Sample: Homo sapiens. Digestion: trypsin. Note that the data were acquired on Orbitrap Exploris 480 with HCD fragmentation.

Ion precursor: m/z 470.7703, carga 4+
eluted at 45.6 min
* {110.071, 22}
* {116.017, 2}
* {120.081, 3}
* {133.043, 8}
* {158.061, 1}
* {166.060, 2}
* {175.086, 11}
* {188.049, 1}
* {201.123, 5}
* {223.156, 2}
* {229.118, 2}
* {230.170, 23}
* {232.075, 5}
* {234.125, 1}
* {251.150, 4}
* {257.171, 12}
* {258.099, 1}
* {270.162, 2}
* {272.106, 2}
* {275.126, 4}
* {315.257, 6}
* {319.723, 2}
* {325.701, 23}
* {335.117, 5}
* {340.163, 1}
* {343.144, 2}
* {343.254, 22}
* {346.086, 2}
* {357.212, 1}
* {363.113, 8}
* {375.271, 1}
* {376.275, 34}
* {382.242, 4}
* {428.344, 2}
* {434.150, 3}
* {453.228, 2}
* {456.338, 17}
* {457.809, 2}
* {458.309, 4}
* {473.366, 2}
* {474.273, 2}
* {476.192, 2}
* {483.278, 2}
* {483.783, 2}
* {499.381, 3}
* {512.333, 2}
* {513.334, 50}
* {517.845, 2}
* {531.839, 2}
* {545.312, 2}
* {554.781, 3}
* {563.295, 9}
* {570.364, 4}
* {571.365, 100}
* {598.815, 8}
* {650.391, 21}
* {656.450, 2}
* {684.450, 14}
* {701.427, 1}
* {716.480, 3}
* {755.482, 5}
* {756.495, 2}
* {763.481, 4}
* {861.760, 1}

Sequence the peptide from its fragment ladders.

The uncharged mass of the precursor at m/z 470.7703 (4+) is 1879.052 Da.

For the y series, read from the C-terminus and start from water plus a proton (19.018):
y1 376.275: +357.257 = K(+229.16)
y2 513.334: +137.059 = H
y3 650.391: +137.057 = H
y4 763.481: +113.090 = L/I
Step from the last y ion to MH+: 1116.58 = an open gap

b ladder, starting at 1.007 for a proton, read from the N-terminus:
b1 343.254: +342.247 = L/I with the terminal +229.16
b2 456.338: +113.084 = L/I
b3 571.365: +115.027 = D
b4 684.450: +113.085 = L/I
b5 755.482: +71.032 = A

b 755.482 plus y 763.481 differs from the neutral mass plus two protons by 362.10 = an open gap

That gives (+229.16)-LLDLA[362.10]LHHK(+229.16); these steps do not settle the rest. Mass does not tell L from I, so L stands for either.

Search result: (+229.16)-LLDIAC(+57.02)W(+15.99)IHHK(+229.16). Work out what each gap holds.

Gap 362.10 -> C(+57.02)W(+15.99) (362.105)
Its calculated mass is 1879.054 Da, and the precursor gives 1879.052.

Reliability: 90%
Fragment annotation:
m/z 110.071: immonium H
m/z 133.043: immonium C(cam)
m/z 201.123: int LD-CO
m/z 223.156: int IH-CO
m/z 229.118: int LD
m/z 230.170: intact tag
m/z 232.075: int AC(+57.02)
m/z 251.150: int IH
m/z 257.171: y(2)++
m/z 275.126: int HH
m/z 315.257: a(1)
m/z 325.701: y(3)++
m/z 335.117: int C(+57.02)W(+15.99)-CO
m/z 343.254: b(1)
m/z 363.113: int C(+57.02)W(+15.99)
m/z 376.275: y(1)
m/z 382.242: y(4)++
m/z 428.344: a(2)
m/z 434.150: int AC(+57.02)W(+15.99)
m/z 453.228: int W(+15.99)IH
m/z 456.338: b(2)
m/z 483.278: y(5)++
m/z 483.783: y(5)++ iso1
m/z 513.334: y(2)
m/z 554.781: y(6)-NH3++
m/z 563.295: y(6)++
m/z 571.365: b(3)
m/z 598.815: y(7)++
m/z 650.391: y(3)
m/z 656.450: a(4)
m/z 684.450: b(4)
m/z 755.482: b(5)
m/z 763.481: y(4)